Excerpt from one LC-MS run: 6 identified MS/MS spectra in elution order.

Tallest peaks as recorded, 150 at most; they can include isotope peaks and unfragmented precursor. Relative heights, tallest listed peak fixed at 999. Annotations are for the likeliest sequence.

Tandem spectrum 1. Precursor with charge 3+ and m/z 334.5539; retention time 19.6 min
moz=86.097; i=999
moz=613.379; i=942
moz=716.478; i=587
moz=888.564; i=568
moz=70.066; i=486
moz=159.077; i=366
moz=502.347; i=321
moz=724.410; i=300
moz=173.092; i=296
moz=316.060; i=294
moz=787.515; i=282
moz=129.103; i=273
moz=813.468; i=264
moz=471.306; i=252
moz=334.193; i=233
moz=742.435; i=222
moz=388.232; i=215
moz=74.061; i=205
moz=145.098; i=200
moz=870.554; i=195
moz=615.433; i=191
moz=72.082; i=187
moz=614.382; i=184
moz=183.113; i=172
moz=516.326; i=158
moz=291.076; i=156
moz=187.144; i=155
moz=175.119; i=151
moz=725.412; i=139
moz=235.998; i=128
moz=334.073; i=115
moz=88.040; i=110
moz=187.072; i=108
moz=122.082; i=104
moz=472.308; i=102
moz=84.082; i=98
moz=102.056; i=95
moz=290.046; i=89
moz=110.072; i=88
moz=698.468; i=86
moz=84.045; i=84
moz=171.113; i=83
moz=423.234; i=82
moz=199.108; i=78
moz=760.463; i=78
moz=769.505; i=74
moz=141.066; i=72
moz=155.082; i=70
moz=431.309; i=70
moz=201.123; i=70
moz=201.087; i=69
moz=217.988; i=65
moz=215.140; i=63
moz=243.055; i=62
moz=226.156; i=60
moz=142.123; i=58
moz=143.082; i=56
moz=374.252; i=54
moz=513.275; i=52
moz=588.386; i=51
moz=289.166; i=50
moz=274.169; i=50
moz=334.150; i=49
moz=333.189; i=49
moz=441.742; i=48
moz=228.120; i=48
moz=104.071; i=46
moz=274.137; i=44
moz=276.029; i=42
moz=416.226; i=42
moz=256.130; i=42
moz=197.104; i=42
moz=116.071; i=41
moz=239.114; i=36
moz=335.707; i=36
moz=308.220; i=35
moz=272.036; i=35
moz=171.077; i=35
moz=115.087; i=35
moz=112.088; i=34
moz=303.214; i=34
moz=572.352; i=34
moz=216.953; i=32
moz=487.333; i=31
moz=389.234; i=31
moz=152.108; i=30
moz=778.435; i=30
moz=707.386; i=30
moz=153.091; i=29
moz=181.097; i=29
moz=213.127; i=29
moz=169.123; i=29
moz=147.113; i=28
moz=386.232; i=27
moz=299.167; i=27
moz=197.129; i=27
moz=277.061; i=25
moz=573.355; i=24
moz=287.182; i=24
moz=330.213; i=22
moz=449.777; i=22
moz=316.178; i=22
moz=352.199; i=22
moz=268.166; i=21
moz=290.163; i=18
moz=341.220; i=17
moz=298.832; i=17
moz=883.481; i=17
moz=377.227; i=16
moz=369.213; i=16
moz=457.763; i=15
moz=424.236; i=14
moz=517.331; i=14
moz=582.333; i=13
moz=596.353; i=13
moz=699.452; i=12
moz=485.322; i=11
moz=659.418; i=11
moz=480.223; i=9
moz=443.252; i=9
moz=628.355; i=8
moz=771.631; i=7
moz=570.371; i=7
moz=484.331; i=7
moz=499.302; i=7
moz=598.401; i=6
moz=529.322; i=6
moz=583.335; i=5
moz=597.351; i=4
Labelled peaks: y1 at 147.113, y1^2 at 74.061, y2 at 303.214, y3 at 431.309, y4 at 502.347, y5 at 615.433, y5^2 at 308.220, y6 at 716.478, y7 at 787.515, y8 at 888.564, b2 at 215.140, y1-18 at 129.103, y4-17 at 485.322, y5-17 at 598.401, y6-18 at 698.468, y7-18 at 769.505, y8-18 at 870.554, b2-18 at 197.129, b3-18 at 268.166, b4-18 at 369.213, b7-18^2 at 341.220, a2 at 187.144, immonium K-17 at 84.082, immonium L/I at 86.097, immonium R-17 at 112.088
Peptide: ITATIAKRK
Assignment confidence: very high
Modifications: none; Matched intensity: 33%; Bonds covered: 8 of 8; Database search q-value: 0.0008; Neutral mass: 1000.640 Da

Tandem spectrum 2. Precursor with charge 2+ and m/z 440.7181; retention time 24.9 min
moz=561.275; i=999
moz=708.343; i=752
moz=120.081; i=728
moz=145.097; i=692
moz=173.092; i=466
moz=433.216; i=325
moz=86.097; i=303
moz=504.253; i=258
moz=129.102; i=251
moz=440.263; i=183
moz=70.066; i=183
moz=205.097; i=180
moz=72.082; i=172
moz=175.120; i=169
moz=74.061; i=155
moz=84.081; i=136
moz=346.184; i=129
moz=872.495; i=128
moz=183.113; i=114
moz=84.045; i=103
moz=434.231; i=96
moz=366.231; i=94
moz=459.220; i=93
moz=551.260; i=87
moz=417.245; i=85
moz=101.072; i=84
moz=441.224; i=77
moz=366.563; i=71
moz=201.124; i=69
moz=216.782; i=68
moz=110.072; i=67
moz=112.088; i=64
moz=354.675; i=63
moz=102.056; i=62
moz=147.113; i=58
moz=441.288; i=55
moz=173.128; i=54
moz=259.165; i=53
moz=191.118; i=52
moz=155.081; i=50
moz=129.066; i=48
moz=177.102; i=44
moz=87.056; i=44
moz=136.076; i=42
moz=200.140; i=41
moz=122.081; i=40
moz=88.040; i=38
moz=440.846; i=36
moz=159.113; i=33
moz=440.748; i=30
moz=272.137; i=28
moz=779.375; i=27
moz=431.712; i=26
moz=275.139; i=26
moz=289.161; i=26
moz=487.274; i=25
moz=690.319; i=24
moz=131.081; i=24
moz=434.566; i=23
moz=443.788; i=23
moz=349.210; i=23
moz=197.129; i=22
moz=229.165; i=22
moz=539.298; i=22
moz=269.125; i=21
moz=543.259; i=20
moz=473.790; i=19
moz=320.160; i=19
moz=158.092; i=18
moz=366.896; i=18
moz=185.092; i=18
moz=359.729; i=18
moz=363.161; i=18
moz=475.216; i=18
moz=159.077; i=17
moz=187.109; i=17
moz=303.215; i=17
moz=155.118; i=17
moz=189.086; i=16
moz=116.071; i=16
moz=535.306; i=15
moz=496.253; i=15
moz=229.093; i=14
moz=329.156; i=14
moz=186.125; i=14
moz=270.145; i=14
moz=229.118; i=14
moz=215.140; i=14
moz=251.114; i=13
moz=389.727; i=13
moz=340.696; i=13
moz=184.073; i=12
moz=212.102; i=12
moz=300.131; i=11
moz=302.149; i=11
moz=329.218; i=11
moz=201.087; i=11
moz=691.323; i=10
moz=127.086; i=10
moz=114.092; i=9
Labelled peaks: y1 at 175.120, y3 at 289.161, y4 at 346.184, y5 at 433.216, y6 at 504.253, y7 at 561.275, y8 at 708.343, y8^2 at 354.675, y9 at 779.375, b2 at 173.092, b3 at 320.160, y1-17 at 158.092, y3-17 at 272.137, y4-17 at 329.156, y7-18 at 543.259, b2-18 at 155.081, b3-18 at 302.149, a1 at 74.061, a2 at 145.097, precursor-18^2 at 431.712, int(GA-28) at 101.072, int(GA) at 129.066, int(AS-28) at 131.081, int(AS) at 159.077, int(FG-28) at 177.102, int(FG) at 205.097, immonium R-17 at 112.088, immonium F at 120.081
Peptide: TAFGASGGGR
Assignment confidence: very high
Modifications: none; Matched intensity: 60%; Bonds covered: 8 of 9; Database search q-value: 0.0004; Protein: ATPase WRNIP1 (WRNIP1, Q96S55); Location: 198-207; Neutral mass: 879.422 Da

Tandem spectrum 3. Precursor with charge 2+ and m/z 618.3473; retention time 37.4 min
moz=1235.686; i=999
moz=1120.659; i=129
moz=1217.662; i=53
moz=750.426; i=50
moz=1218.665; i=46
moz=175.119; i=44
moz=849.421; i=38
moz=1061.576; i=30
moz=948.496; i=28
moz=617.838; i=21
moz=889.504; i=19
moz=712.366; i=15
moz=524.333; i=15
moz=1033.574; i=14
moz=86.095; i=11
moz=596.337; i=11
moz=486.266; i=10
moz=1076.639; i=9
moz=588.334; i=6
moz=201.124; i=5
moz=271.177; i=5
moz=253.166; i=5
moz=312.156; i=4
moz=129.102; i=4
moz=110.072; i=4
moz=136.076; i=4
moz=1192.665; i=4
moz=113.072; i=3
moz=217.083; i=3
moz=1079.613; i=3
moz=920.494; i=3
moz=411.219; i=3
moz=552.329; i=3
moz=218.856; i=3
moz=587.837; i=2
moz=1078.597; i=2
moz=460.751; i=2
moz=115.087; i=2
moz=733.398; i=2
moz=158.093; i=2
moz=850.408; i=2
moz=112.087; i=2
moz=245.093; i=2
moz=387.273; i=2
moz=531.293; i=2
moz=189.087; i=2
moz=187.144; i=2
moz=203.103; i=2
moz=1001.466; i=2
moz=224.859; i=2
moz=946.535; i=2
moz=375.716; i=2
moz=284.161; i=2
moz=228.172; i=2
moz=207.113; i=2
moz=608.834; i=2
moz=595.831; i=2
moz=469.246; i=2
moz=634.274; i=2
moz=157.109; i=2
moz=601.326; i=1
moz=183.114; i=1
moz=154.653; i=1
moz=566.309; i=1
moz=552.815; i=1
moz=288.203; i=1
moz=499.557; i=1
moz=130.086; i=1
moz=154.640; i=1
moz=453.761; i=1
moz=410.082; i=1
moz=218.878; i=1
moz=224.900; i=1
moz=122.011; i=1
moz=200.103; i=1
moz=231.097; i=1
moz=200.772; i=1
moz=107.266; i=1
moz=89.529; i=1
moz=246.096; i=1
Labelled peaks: y1 at 175.119, y2 at 288.203, y3 at 387.273, y4 at 524.333, y6 at 750.426, y6^2 at 375.716, y7^2 at 453.761, y9 at 1120.659, b2 at 217.083, b4 at 486.266, b6 at 712.366, b7 at 849.421, b8 at 948.496, b9 at 1061.576, b9^2 at 531.293, y1-18 at 157.109, y1-17 at 158.093, y2-17 at 271.177, y6-17 at 733.398, y7-17 at 889.504, y9-17^2 at 552.329, b3-18 at 312.156, b4-17 at 469.246, a2 at 189.087, a8 at 920.494, precursor at 1235.686, immonium L/I at 86.095, immonium H at 110.072, immonium R-17 at 112.087
Peptide: DTIRPEHVLR
Assignment confidence: very high
Modifications: none; Matched intensity: 85%; Bonds covered: 8 of 9; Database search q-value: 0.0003; Protein: Protein unc-119 homolog B (UNC119B, A6NIH7); Location: 66-75; Neutral mass: 1234.680 Da

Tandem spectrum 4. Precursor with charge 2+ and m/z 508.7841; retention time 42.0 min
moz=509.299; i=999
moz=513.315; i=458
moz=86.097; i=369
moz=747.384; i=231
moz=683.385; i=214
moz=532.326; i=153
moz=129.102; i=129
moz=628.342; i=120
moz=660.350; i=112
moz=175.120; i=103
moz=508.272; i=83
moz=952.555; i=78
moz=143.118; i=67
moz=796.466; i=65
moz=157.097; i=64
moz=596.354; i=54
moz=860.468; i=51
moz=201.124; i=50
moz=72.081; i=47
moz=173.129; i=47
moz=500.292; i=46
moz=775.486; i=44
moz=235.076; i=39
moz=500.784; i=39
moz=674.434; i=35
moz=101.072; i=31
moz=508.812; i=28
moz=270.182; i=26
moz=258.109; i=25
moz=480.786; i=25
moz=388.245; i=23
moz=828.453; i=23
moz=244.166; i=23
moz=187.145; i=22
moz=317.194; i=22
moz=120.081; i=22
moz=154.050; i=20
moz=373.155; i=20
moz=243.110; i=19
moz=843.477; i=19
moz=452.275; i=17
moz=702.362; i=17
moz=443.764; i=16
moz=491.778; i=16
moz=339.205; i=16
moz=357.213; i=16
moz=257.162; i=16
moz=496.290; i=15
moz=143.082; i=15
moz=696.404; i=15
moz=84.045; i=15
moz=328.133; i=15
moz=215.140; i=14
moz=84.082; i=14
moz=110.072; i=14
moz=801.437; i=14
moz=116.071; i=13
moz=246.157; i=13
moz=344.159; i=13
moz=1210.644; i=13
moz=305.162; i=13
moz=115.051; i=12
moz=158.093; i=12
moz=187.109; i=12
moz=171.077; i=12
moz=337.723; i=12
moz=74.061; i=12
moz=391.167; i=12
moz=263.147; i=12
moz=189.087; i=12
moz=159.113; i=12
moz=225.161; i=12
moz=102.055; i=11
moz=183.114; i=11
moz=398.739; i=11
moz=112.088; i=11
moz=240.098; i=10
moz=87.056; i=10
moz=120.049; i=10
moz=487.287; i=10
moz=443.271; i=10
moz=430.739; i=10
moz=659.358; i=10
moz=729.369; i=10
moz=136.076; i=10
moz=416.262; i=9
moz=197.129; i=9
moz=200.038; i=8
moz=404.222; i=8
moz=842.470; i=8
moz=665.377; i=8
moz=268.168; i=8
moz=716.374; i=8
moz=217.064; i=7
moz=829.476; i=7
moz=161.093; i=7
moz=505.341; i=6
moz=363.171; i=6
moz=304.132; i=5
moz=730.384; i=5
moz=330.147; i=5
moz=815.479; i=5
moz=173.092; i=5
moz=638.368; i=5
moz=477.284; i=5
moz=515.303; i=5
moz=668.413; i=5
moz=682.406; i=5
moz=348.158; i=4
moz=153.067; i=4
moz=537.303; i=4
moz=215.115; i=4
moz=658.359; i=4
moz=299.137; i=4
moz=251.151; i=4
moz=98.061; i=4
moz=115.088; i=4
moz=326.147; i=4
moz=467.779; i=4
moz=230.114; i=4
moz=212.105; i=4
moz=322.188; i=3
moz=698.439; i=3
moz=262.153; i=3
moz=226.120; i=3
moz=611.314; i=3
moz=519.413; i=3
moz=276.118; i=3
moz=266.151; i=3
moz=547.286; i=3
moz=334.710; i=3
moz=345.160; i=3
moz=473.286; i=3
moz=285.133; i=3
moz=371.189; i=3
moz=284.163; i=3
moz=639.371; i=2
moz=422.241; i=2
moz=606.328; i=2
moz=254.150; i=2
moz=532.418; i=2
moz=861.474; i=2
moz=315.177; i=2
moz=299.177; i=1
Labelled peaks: y1 at 175.120, y2 at 246.157, y3 at 317.194, y4 at 416.262, y5 at 513.315, y5^2 at 257.162, y6 at 660.350, y7 at 747.384, y8 at 860.468, y8^2 at 430.739, b2 at 157.097, b3 at 270.182, b4 at 357.213, y1-17 at 158.093, y5-17 at 496.290, y6-64 at 596.354, y7-64 at 683.385, y7-18 at 729.369, y8-64 at 796.466, y8-64^2 at 398.739, b4-18 at 339.205, b6-64 at 537.303, a2 at 129.102, int(AA-28) at 115.088, int(AA) at 143.082, int(IS-28) at 173.129, int(IS-18) at 183.114, int(PV) at 197.129, int(IS) at 201.124, int(SM(ox)-18) at 217.064, int(SM(ox)) at 235.076, int(PVA) at 268.168, int(ISM(ox)-18) at 330.147, int(ISM(ox)) at 348.158, immonium V at 72.081, immonium L/I at 86.097, immonium R-17 at 112.088, y8 M+1 at 861.474
Peptide: GVISM(ox)PVAAR
Assignment confidence: very high
Modifications: oxidation on M5; Matched intensity: 47%; Bonds covered: 8 of 9; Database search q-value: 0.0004; Protein: Trafficking protein particle complex subunit 10 (TRAPPC10, P48553); Location: 1131-1140; Neutral mass: 1015.554 Da

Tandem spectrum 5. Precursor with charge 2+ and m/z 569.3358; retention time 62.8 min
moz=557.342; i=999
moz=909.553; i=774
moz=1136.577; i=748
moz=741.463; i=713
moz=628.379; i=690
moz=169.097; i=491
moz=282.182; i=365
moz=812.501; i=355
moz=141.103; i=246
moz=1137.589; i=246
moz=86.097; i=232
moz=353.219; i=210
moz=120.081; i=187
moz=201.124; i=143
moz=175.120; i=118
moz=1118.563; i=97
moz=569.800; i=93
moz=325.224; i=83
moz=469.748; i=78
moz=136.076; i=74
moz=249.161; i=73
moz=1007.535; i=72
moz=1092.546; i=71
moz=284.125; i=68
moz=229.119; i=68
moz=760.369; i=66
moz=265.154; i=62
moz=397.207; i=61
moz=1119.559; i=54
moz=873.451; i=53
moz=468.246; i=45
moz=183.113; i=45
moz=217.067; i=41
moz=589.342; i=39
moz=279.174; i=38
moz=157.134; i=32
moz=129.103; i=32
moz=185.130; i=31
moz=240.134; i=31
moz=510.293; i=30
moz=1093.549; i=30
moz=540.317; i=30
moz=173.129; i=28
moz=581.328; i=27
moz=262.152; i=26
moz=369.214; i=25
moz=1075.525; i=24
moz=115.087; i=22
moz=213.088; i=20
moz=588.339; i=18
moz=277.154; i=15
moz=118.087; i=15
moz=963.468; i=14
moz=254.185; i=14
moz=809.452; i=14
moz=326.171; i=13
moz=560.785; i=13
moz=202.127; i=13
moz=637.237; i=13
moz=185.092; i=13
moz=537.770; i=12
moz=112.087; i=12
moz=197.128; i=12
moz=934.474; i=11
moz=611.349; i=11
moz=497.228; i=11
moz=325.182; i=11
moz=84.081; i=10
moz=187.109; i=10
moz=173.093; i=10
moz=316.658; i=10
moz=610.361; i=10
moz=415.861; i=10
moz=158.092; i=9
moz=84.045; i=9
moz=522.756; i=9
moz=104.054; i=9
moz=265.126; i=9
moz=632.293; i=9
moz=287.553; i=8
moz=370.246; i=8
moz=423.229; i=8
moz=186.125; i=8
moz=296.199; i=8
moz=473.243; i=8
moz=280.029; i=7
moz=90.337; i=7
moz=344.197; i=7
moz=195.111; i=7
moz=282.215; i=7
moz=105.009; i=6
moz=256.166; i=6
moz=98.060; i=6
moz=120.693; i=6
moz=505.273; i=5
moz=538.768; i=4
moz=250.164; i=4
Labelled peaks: y1 at 175.120, y2 at 262.152, y5 at 557.342, y5^2 at 279.174, y6 at 628.379, y7 at 741.463, y8 at 812.501, y9 at 909.553, b2 at 229.119, b3 at 326.171, b4 at 397.207, b5 at 510.293, b6 at 581.328, y1-17 at 158.092, y3-17 at 344.197, y5-17 at 540.317, y6-17 at 611.349, a2 at 201.124, a4 at 369.214, int(PA-28) at 141.103, int(AL-28) at 157.134, int(PA) at 169.097, int(DP-28) at 185.092, int(AL) at 185.130, int(VS) at 187.109, int(PV) at 197.128, int(DP) at 213.088, int(ALA) at 256.166, int(PAL) at 282.182, int(DPA) at 284.125, int(PVV) at 296.199, int(PALA) at 353.219, immonium L/I at 86.097, immonium R-17 at 112.087, a2 M+1 at 202.127
Peptide: LDPALAPVVSR
Assignment confidence: very high
Modifications: none; Matched intensity: 68%; Bonds covered: 7 of 10; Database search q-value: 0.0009; Protein: AH receptor-interacting protein (AIP, O00170); Location: 294-304; Neutral mass: 1136.657 Da

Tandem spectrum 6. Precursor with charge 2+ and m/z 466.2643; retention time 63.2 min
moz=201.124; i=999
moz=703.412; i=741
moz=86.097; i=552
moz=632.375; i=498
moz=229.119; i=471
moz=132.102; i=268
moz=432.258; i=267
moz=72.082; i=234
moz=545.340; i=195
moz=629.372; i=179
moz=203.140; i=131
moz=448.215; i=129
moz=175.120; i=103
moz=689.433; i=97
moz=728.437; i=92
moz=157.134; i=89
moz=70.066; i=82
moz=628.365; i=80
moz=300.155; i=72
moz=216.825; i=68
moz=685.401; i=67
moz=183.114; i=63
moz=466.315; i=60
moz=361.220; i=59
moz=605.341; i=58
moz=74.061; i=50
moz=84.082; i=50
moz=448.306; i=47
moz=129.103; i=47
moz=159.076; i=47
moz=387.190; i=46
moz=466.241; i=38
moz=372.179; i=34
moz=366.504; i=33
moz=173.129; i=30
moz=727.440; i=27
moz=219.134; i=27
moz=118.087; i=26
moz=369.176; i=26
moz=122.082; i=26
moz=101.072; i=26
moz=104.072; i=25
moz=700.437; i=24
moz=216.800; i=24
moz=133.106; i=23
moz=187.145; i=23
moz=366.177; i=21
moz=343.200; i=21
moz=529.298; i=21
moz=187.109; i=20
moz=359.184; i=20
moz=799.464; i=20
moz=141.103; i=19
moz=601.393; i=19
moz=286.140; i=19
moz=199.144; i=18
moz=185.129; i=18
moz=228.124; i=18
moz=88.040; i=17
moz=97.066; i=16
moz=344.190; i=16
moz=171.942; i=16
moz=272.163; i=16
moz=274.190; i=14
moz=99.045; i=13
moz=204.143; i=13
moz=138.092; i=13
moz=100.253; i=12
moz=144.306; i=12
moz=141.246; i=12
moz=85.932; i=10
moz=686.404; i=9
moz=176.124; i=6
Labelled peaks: y1 at 175.120, y2 at 274.190, y3 at 361.220, y4 at 432.258, y5 at 545.340, y6 at 632.375, y7 at 703.412, b2 at 229.119, b3 at 300.155, b4 at 387.190, y3-17 at 344.190, y7-18 at 685.401, y7-18^2 at 343.200, y8-17 at 799.464, b4-18 at 369.176, a1 at 88.040, a2 at 201.124, a3 at 272.163, int(LA-28) at 157.134, int(AS) at 159.076, int(LA) at 185.129, int(SV) at 187.109, immonium V at 72.082, immonium L/I at 86.097, y1 M+1 at 176.124, y7-18 M+1 at 686.404
Peptide: DLASLASVR
Assignment confidence: very high
Modifications: none; Matched intensity: 68%; Bonds covered: 7 of 8; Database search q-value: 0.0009; Protein: Dehydrogenase/reductase SDR family member 13 (DHRS13, Q6UX07); Location: 95-103; Neutral mass: 930.514 Da

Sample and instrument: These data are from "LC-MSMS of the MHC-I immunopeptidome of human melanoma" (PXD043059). The sample comes from Homo sapiens. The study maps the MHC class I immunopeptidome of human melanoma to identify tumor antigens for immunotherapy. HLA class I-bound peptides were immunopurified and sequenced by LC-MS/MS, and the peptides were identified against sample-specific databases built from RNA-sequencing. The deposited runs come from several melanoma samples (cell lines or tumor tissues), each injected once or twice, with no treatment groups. Conditions of this sample: extract: MHC class I immunoprecipitated peptides. Sample preparation did not include digestion with a protease. Spectrometer: orbitrap.